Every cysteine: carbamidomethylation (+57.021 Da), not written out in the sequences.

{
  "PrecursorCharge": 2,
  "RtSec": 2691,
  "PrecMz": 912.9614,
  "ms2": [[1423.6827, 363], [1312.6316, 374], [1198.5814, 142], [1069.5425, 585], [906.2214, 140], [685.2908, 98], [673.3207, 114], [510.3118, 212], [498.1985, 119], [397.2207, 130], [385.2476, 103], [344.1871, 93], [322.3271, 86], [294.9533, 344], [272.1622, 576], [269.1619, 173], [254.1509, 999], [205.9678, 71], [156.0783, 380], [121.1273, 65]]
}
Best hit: ASLLQNESTNEQLQIH
Estimated probability: 99%
Modified residues: none; Calculated monoisotopic mass: 1823.9014 Da; Bonds covered: 9 of 15; Protein match: COP9 signalosome complex subunit 4 (COPS4, Q9BT78); Location: 171-186; Protein's organism: Homo sapiens
Peak labels: [(156.0783, "y1"), (254.1509, "b3-H2O"), (269.1619, "y2"), (272.1622, "b3"), (385.2476, "b4"), (397.2207, "y3"), (510.3118, "y4"), (1069.5425, "y9"), (1198.5814, "y10"), (1312.6316, "y11"), (1423.6827, "y12-NH3")]

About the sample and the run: This one is from Homo sapiens. MS/MS fragmentation: HCD.